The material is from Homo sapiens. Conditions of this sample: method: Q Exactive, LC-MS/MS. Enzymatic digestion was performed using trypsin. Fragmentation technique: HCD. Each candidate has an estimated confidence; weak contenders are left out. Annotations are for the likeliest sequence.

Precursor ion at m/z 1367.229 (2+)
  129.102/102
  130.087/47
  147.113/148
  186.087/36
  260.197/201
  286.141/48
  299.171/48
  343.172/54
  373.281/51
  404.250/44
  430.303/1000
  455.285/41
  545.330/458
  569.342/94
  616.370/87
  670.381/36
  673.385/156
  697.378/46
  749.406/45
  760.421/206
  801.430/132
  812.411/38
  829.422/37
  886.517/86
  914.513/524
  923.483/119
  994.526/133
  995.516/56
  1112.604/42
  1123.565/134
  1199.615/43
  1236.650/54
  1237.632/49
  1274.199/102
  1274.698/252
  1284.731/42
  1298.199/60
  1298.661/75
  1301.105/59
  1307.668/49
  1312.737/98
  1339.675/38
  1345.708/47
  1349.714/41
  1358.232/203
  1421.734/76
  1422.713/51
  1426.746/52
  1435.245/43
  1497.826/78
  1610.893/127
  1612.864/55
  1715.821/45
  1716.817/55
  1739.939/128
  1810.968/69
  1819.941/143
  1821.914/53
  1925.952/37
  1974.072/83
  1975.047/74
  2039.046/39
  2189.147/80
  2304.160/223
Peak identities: 147.11 = y1 +K | 260.20 = y2 +L | 373.28 = y3 +I | 430.30 = y4 +G | 545.33 = y5 +N(+0.98) | 616.37 = y6 +A | 673.39 = y7 +G | 760.42 = y8 +S | 923.48 = y9 +Y | 994.53 = y10 +A | 1123.57 = y11 +E | 1236.65 = y12 +I | 1421.73 = y14 +NA | 1819.94 = y18 | 1274.20 = y24(2+) | 343.17 = b3 +ADR | 569.34 = b5 +II | 670.38 = b6 +T | 801.43 = b7 +M | 914.51 = b8 +L | 1112.60 = b10 +PT | 1312.74 = b12 +SI | 1497.83 = b14 +NA | 749.41 = b14(2+) | 1610.89 = b15 +I | 1739.94 = b16 +E | 1810.97 = b17 +A | 2189.15 = b21 | 2304.16 = b22 +N(+0.98) | 1237.63 = b24(2+) +GI | 129.10 = y1-H2O | 130.09 = y1-NH3 | 886.52 = a8 | 1284.73 = a12 | 1358.23 = parent-H2O(2+) | 186.09 = internal NA | 286.14 = internal PTS | 299.17 = internal INA | 1274.70 = y24(2+)+i
Top hit: ADRIITMLPTSINAIEAYSGAN(+0.98)GILK
Match confidence: 0.99
Alternatives: n/a
PTMs: deamidation on N22; Elemental formula: C120H201N31O39S; Monoisotopic mass: 2732.4419 Da; Intensity explained: 82%; Bond coverage: 20 of 25; Source protein: 3-hydroxyisobutyrate dehydrogenase, mitochondrial (HIBADH, P31937); Measured neutral mass: 2732.443 Da